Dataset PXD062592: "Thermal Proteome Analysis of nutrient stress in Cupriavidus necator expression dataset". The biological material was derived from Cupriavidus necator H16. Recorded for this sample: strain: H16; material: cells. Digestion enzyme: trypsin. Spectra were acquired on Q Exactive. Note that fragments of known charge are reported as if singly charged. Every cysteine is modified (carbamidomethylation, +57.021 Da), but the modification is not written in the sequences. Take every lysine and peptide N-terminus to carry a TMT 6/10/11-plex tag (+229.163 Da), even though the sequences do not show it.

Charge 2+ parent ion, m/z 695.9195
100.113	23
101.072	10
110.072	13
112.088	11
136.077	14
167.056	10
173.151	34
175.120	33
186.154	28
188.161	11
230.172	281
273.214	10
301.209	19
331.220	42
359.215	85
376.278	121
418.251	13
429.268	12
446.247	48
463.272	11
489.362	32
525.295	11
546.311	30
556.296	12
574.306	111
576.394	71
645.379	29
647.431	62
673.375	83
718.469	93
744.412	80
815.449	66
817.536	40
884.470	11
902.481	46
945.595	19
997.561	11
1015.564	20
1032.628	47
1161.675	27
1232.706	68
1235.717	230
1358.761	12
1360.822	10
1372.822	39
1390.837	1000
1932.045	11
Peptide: ESQVAASLK - 0.99
Calculated mass: 1389.8233 Da; Mass error: +0.8 ppm; Bond coverage: 8 of 8; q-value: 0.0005; Protein's organism: Cupriavidus necator; Order not shown by the fragments: none
Peak annotations:
imm Q 101.07
whole tag 230.17
a1 331.22
b1 359.22
y1 376.28
a2 418.25
b2 446.25
y2 489.36
a3 546.31
b3-H2O 556.30
b3 574.31
y3 576.39
a4 645.38
y4 647.43
b4 673.38
y5 718.47
b5 744.41
b6 815.45
y6 817.54
b7-H2O 884.47
b7 902.48
y7 945.60
b8-H2O 997.56
b8 1015.56
y8 1032.63
prec 1390.84